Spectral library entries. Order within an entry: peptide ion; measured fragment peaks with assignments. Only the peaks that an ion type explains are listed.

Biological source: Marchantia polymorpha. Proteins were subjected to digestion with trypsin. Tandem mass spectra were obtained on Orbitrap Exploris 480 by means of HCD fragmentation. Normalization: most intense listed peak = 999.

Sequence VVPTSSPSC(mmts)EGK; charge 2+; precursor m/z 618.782
129.102	109	y1-H2O+
130.086	36	y1-NH3+
147.113	66	y1+
161.092	24	int TS-CO
171.076	21	int TS-H2O
171.112	538	int PT-CO
171.149	813	a2+
181.097	126	int PT-H2O
185.092	28	int SP
186.123	33	y2-H2O+
187.107	15	y2-NH3+
189.086	25	int TS
197.128	14	int VP
199.107	390	int PT
199.144	246	b2+
204.134	191	y2+
268.129	132	int PTS-H2O
286.139	46	int PTS
315.166	52	y3-H2O+
316.078	13	int PSC(mmts)-H2O
333.176	70	y3+
333.632	38	y6++
334.088	22	int PSC(mmts)
373.170	62	int PTSS
463.130	103	int PSC(mmts)E
470.226	15	int PTSSP
482.173	100	y4+
510.709	37	y10-H2O++
519.714	668	y10++
520.153	38	int PSC(mmts)EG
551.194	14	y5-H2O+
557.255	17	int PTSSPS
569.203	59	y5+
648.247	66	y6-H2O+
666.257	857	y6+
735.274	39	y7-H2O+
753.289	310	y7+
822.312	86	y8-H2O+
840.321	999	y8+
923.360	84	y9-H2O+
941.368	943	y9+
1020.414	53	y10-H2O+
1038.420	607	y10+
Estimated probability: 0.99

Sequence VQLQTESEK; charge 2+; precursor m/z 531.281
129.102	132	y1-H2O+
130.086	52	y1-NH3+
147.113	115	y1+
199.071	23	int ES-H2O
200.139	60	a2+
211.107	282	b2-NH3+
212.103	12	int QT-H2O
213.087	18	int TE-H2O
214.155	53	int QL-CO
217.082	28	int ES
228.134	646	b2+
230.114	13	int QT
231.097	30	int TE
242.150	120	int QL
258.144	38	y2-H2O+
276.155	47	y2+
300.119	10	int TES-H2O
318.129	25	int TES
325.186	20	int LQT-H2O
341.144	19	int QTE-H2O
341.218	41	b3+
343.197	31	int LQT
345.176	25	y3-H2O+
352.166	28	y6-H2O++
359.154	15	int QTE
363.187	259	y3+
447.170	18	int TESE
472.239	20	int LQTE
472.737	222	y8-H2O++
474.218	56	y4-H2O+
492.229	125	y4+
575.271	31	y5-H2O+
593.277	406	y5+
703.324	104	y6-H2O+
704.309	192	y6-NH3+
721.335	274	y6+
816.409	70	y7-H2O+
834.419	999	y7+
944.468	21	y8-H2O+
945.451	245	y8-NH3+
962.477	109	y8+
Estimated probability: 0.90

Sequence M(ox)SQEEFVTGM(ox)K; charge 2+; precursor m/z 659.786
120.080	167	imm. F
129.102	786	y1-H2O+
130.086	400	y1-NH3+
147.113	723	y1+
171.076	327	b2-CH4SO+
207.079	568	a2+
235.074	415	b2+
287.171	250	y3-CH4SO+
294.147	193	y2+
299.135	266	b3-CH4SO+
351.169	542	y3+
363.132	481	b3+
388.219	705	y4-CH4SO+
452.216	999	y4+
487.288	296	y5-CH4SO+
492.173	159	b4+
551.285	505	y5+
634.354	484	y6-CH4SO+
698.352	510	y6+
763.397	471	y7-CH4SO+
827.396	467	y7+
892.439	624	y8-CH4SO+
956.438	491	y8+
1020.493	308	y9-CH4SO+
1067.470	157	y9-NH3+
1084.498	180	y9+
1107.532	255	y10-CH4SO+
1171.536	242	y10+
Estimated probability: 0.99